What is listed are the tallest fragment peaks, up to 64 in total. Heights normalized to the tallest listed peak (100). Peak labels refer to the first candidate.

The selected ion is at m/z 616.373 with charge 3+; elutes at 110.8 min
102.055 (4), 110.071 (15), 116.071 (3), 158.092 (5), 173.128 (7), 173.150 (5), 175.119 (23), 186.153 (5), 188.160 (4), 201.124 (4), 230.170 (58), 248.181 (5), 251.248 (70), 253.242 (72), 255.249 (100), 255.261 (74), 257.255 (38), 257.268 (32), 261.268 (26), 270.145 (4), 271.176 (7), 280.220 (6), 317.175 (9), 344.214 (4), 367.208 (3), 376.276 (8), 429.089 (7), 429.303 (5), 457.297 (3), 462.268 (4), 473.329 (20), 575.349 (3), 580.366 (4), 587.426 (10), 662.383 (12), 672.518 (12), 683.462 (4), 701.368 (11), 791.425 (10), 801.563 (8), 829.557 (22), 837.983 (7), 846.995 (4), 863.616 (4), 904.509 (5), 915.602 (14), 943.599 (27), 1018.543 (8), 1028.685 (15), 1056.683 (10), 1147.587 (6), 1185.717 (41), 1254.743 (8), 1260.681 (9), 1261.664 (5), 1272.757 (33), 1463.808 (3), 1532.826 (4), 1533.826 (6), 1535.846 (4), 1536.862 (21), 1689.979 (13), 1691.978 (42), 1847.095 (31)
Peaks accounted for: y_1 +R 175.119; y_4 +SSL 462.268; y_5 +L 575.349; y_6 +S 662.383; y_7 +E 791.425; y_8 +L 904.509; y_9 +N 1018.543; y_10 +E 1147.587; y_11 +I 1260.681; b_1 +[TMT6plex]-K[TMT6plex] 587.426; b_3 +IE 829.557; b_4 +N 943.599; b_5 +L 1056.683; b_6 +E 1185.717; b_7 +S 1272.757; y_1-NH3 158.092; y_2-NH3 271.176; b_7-H2O 1254.743; a_2 672.518; a_3 801.563; a_4 915.602; a_5 1028.685; p 1847.095; Imm-E 102.055; whole tag 230.170
Interpretation: [TMT6plex]-K[TMT6plex]IENLESLSSLR
Confidence: 0.99
Modifications: a TMT 6/10/11-plex tag on the N-terminus and a TMT 6/10/11-plex tag on K1
Chemical formula: C75[13C]8H145N19[15N]2O25
Calculated monoisotopic mass: 1846.0930 Da
Share of listed intensity explained: 37%
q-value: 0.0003
Neutral mass: 1846.097 Da
Order not shown by the fragments: S9-L11

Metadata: The sample comes from Cyprinodon variegatus. Sample details: run type: fraction series; material: liver; sex: male; TMT mix: 5 ethinyl estradiol 100 ng/L pools and 5 solvent control (DMSO) pools; time: 7 days exposure. The proteins underwent trypsin digestion. The instrument used was LTQ Orbitrap Elite.